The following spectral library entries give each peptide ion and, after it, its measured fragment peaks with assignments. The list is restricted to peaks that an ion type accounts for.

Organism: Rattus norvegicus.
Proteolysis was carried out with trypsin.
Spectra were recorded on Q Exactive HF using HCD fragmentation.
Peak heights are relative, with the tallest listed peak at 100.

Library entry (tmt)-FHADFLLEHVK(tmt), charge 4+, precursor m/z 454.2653
mz[102.055] = 3 immonium E
mz[110.072] = 100 immonium H
mz[120.081] = 14 immonium F
mz[199.180] = 2 int LL-28
mz[209.140] = 4 int HV-28
mz[227.176] = 2 int LL
mz[230.171] = 15 whole tag
mz[233.166] = 3 int FL-28
mz[235.109] = 5 int DF-28
mz[237.136] = 2 int HV
mz[249.100] = 3 int EH-18
mz[257.653] = 26 b2^2
mz[261.161] = 4 int FL
mz[263.103] = 7 int DF
mz[267.109] = 4 int EH
mz[293.172] = 4 b3^2
mz[306.706] = 14 y3^2
mz[334.140] = 4 int ADF
mz[349.245] = 5 a1
mz[350.685] = 30 b4^2
mz[356.220] = 2 int LLE
mz[362.222] = 3 y4-18^2
mz[371.226] = 3 y4^2
mz[376.187] = 5 int DFL
mz[376.276] = 61 y1
mz[377.235] = 22 b1
mz[380.193] = 4 int LEH
mz[424.220] = 28 b5^2
mz[427.769] = 7 y5^2
mz[447.235] = 3 b9^3
mz[475.345] = 51 y2
mz[480.761] = 17 b6^2
mz[484.311] = 3 y6^2
mz[486.303] = 6 a2
mz[489.270] = 3 int DFLL
mz[514.298] = 20 b2
mz[537.303] = 3 b7^2
mz[557.841] = 5 y7^2
mz[601.828] = 4 b8^2
mz[612.405] = 17 y3
mz[615.360] = 5 y8^2
mz[650.874] = 2 y9^2
mz[700.362] = 11 b4
mz[723.438] = 2 y4-18
mz[741.447] = 10 y4
mz[847.433] = 7 b5
mz[854.524] = 3 y5
mz[960.510] = 5 b6
mz[1073.592] = 2 b7
mz[1202.629] = 2 b8
ID confidence: 99%

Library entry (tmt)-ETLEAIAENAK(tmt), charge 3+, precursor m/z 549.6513
mz[102.056] = 13 immonium E
mz[157.134] = 6 int AI-28
mz[173.092] = 9 int EA-28
mz[185.130] = 7 int AI
mz[201.088] = 13 int EA
mz[230.171] = 35 whole tag
mz[244.093] = 8 int EN
mz[359.215] = 10 b1
mz[376.276] = 83 y1
mz[447.314] = 47 y2
mz[460.263] = 8 b2
mz[544.332] = 9 y3-17
mz[561.355] = 38 y3
mz[573.343] = 13 b3
mz[673.379] = 9 y4-17
mz[690.399] = 24 y4
mz[702.388] = 50 b4
mz[744.413] = 9 y5-17
mz[761.442] = 18 y5
mz[773.425] = 100 b5
mz[856.517] = 32 y6-18
mz[886.510] = 22 b6
mz[957.553] = 11 b7
ID confidence: 99%